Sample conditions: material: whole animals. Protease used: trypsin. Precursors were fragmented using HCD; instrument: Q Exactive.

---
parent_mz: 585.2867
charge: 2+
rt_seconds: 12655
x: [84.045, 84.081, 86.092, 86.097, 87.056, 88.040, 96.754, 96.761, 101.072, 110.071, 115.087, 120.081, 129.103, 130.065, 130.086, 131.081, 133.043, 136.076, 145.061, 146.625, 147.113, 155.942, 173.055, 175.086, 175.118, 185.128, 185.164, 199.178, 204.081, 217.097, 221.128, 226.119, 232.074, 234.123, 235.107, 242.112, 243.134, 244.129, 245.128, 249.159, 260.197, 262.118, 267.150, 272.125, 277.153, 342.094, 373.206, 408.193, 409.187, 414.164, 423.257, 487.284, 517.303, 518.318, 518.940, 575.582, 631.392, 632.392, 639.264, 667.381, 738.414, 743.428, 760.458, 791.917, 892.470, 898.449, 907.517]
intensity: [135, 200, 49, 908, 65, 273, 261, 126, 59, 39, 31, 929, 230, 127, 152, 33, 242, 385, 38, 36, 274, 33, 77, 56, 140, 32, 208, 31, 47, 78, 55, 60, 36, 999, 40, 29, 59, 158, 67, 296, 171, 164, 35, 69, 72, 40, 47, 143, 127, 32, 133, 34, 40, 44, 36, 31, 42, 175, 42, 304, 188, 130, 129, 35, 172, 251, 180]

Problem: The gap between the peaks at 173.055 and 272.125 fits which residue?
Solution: Spacing 99.070 -> valine (V), residue mass 99.068.

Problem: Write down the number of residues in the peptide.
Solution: 10 residues long.

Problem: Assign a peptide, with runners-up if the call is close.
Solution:
* DGVC[+57.0215]APFYLK, 99%

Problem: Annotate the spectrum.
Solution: immonium K-NH3 (84.081) | immonium L/I (86.097) | a1 (88.040) | immonium F (120.081) | y1-H2O (129.103) | y1-NH3 (130.086) | immonium C(cam) (133.043) | immonium Y (136.076) | a2 (145.061) | y1 (147.113) | b2 (173.055) | C[+57.0215]A-CO internal (204.081) | C[+57.0215]A internal (232.074) | a3 (244.129) | PF internal (245.128) | YL-CO internal (249.159) | y2 (260.197) | b3 (272.125) | YL internal (277.153) | PFY internal (408.193) | y3 (423.257) | y5 (667.381) | y6 (738.414) | y7 (898.449)

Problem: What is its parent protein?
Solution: Choline transporter-like protein (TRIADDRAFT_53446, B3RP91, Trichoplax adhaerens), residues 149 to 158.

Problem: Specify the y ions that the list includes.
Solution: y1, y2, y3, y5, y6 and y7.